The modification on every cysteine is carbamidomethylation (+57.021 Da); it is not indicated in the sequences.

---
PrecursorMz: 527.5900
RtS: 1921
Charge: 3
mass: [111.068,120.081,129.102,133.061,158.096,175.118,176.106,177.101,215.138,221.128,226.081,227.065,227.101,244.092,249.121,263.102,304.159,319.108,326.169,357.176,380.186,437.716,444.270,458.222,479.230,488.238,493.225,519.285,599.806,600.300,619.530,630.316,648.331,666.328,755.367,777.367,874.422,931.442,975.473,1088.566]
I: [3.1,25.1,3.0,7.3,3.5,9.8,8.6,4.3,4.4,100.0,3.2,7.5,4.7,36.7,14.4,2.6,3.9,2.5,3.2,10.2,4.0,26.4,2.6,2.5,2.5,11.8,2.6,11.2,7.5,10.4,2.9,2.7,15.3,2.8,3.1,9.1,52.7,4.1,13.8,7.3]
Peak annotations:
- 175.118: y1+ +R
- 304.159: y2+ +E
- 519.285: y4+ +SK
- 648.331: y5+ +E
- 777.367: y6+ +E
- 874.422: y7+ +P
- 437.716: y7++
- 975.473: y8+ +T
- 488.238: y8++
- 1088.566: y9+ +L
- 666.328: y11++ +DQ
- 249.121: b2+ +TF
- 630.316: y5-H2O+
- 380.186: y6-H2O++
- 479.230: y8-H2O++
- 599.806: y10-H2O++
- 600.300: y10-NH3++
- 221.128: a2+
- 215.138: internal-LT
- 227.101: internal-PE
- 244.092: internal-DQ
- 263.102: internal-FD
- 357.176: internal-DQL
- 458.222: internal-DQLT
- 120.081: imm F
Candidate: TFDQLTPEESKER isolated at M+1
ID confidence: good, 90%
Next best: none
Mods: none | Formula: C67H106N18O26 | Matched intensity: 86% | Bond coverage: 9 of 12 | Protein: Calumenin (CALU, O43852) | Protein positions: 60-72 | Organism: Homo sapiens

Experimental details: The sample was prepared from Homo sapiens. Proteins were digested with trypsin. Precursor fragmentation: HCD.